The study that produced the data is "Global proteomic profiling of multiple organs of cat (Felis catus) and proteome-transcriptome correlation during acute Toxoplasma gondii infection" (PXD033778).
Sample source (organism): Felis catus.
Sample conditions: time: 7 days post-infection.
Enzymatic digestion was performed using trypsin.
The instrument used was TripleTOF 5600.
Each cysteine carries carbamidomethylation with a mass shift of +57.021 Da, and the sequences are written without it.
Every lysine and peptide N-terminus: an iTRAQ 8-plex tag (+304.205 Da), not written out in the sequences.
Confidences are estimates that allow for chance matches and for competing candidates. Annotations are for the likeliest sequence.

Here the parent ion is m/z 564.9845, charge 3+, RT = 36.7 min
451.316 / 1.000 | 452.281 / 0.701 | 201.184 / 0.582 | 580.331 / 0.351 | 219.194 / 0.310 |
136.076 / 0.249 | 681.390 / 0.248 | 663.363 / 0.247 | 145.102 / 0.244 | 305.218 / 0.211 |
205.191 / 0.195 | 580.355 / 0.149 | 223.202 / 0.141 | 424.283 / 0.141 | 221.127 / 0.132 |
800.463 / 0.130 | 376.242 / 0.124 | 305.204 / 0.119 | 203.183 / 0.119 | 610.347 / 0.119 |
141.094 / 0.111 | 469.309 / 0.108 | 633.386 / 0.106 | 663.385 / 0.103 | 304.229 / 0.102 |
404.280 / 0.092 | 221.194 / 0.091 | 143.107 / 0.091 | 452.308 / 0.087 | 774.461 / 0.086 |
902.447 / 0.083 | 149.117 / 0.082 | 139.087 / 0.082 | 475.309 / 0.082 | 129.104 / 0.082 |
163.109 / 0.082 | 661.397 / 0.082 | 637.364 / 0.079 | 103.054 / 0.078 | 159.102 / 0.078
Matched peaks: y1 451.316; b1 452.281; b2 580.331; b3 681.390; b3-H2O 663.385; a1 424.283
Peptide: FQTFEGDLK (0.95)
Formula: C64[13C]14H121N17[15N]2O22
Mass error: -1.6 ppm
Explained intensity: 35%
Bond coverage: 4 of 8
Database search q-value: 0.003
Protein: Matrix metalloproteinase-9 (MMP9, A0ABI7XZ80)
Location: 107-115
Species: Felis catus
Neutral mass: 1691.932 Da
Order not fixed by the main ion series: F4-L8